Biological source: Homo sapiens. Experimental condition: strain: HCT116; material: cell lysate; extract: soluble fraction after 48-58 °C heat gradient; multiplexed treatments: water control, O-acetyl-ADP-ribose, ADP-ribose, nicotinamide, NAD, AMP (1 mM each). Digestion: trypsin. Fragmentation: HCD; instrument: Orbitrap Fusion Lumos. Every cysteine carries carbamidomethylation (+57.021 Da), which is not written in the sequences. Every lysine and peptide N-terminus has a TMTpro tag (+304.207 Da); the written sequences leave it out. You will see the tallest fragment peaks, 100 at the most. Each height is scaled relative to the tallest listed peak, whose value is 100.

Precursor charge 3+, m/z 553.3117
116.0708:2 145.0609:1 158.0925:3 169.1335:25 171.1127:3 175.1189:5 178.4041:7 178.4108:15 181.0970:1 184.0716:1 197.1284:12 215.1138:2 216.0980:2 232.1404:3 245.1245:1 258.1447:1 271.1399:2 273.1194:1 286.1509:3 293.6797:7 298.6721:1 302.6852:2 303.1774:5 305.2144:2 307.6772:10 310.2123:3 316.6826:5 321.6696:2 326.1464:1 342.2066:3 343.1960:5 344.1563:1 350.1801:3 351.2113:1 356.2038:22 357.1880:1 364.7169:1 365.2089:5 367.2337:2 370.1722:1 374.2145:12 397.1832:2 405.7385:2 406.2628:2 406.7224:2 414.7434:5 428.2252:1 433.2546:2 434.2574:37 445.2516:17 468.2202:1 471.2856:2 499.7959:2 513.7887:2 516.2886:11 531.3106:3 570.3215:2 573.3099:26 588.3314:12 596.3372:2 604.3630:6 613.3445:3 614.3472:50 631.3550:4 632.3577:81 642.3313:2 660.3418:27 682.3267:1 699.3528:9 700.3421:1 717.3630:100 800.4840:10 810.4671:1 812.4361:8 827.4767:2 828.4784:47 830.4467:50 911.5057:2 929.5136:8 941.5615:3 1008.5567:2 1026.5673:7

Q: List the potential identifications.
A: EPTPVLGSGAAAAGR
Confidence in the match: 99%

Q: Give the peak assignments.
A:
145.0609 → int. GS
158.0925 → y1-NH3+
169.1335 → int. PV-CO
171.1127 → int. LG
175.1189 → y1+
197.1284 → int. PV
215.1138 → y2-NH3+
216.0980 → int. SGA
232.1404 → y2+
258.1447 → int. LGS
271.1399 → int. GAAA
273.1194 → int. GSGA
286.1509 → y3-NH3+
303.1774 → y3+
305.2144 → whole tag
310.2123 → int. PVL
321.6696 → y8-H2O++
350.1801 → y9-H2O++
356.2038 → y4-H2O+
357.1880 → y4-NH3+
367.2337 → int. PVLG
374.2145 → y4+
406.2628 → a1+
406.7224 → y10-H2O++
428.2252 → y5-NH3+
434.2574 → b1+
445.2516 → y5+
513.7887 → y12++
516.2886 → y6+
531.3106 → b2+
573.3099 → y7+
604.3630 → a3+
614.3472 → b3-H2O+
632.3577 → b3+
642.3313 → y8-H2O+
660.3418 → y8+
699.3528 → y9-H2O+
700.3421 → y9-NH3+
717.3630 → y9+
800.4840 → a5+
810.4671 → b5-H2O+
812.4361 → y10-H2O+
828.4784 → b5+
830.4467 → y10+
911.5057 → y11-H2O+
929.5136 → y11+
941.5615 → b6+
1008.5567 → y12-H2O+
1026.5673 → y12+

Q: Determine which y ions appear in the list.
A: y1, y2, y3, y4, y5, y6, y7, y8, y9, y10, y11 and y12.